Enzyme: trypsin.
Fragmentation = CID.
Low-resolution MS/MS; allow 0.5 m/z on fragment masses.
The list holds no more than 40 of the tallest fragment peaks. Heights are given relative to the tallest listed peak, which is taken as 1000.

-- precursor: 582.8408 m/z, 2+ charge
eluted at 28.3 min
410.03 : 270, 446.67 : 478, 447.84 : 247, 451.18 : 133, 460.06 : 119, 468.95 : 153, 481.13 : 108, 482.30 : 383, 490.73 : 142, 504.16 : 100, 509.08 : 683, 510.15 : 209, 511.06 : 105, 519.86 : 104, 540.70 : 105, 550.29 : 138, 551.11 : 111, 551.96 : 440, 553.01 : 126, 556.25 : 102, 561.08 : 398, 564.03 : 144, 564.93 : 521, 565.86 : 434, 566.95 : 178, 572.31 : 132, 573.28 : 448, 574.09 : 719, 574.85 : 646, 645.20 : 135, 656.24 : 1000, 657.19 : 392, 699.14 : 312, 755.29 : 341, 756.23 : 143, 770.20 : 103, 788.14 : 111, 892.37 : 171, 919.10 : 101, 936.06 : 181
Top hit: SNAHVPVTIVK
Probability: 99%
Calculated mass: 1163.6663 Da | Precursor error: +0.7 ppm | Specificity: one end was not made by the enzyme
Peaks accounted for: y4 460.06, y6 656.24, y7 755.29, y8 892.37, y8²⁺ 446.67, y9²⁺ 482.30, b4 410.03, b5 509.08, a5 481.13, b5 M+1 510.15, y6 M+1 657.19, y7 M+1 756.23